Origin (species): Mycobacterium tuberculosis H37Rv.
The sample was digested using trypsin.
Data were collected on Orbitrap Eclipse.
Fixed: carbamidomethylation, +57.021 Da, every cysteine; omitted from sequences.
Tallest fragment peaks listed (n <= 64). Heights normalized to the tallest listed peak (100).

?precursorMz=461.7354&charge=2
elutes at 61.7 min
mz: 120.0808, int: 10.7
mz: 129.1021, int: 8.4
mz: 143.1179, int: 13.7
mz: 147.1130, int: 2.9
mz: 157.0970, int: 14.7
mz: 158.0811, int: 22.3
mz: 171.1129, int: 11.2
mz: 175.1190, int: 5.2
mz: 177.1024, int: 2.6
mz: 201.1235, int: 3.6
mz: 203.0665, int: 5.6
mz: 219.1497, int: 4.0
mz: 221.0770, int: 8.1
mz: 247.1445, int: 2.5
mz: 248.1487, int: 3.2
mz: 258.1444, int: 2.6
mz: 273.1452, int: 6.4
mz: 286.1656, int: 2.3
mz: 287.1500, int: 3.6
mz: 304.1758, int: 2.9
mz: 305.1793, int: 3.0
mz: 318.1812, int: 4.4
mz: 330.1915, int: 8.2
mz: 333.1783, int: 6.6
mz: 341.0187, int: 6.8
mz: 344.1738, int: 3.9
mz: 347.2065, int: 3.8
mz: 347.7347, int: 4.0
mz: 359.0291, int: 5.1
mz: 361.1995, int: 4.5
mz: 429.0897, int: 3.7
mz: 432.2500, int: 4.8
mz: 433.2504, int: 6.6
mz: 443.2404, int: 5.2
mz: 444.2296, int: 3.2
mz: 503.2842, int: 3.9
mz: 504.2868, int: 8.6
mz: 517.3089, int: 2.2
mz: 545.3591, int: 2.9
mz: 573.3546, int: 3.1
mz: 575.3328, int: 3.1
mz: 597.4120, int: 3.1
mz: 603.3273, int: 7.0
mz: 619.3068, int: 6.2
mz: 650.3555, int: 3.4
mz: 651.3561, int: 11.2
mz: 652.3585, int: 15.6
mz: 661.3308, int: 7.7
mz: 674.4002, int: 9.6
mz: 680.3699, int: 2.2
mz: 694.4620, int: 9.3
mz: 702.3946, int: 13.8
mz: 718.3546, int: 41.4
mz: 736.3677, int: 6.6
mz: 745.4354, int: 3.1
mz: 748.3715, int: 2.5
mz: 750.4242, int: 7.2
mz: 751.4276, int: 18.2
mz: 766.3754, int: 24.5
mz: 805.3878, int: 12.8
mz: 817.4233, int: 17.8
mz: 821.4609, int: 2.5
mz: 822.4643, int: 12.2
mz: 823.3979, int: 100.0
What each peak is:
823.3979  y7
766.3754  y6
817.4233  b7
157.0970  b2
702.3946  b6
805.3878  y7-H2O
120.0808  F immonium
674.4002  a6
129.1021  a2
221.0770  y2
619.3068  y5
203.0665  y2-H2O
443.2404  b4-NH3
361.1995  int. GFR
573.3546  b5
304.1758  int. FR
545.3591  a5
748.3715  y6-H2O
Proposed peptide: VGFRLEDS - very high, 99%
Monoisotopic mass: 921.4556 Da
Bond coverage: 6 of 7
From protein: Conserved protein (Rv1498A, I6XY36)
Location: 63-70
Probable co-eluting peptide: VAVFAVGEK (2+), giving y1 147.1130, b2 171.1129, y3 333.1783, y4 432.2500, y5 503.2842, y6 650.3555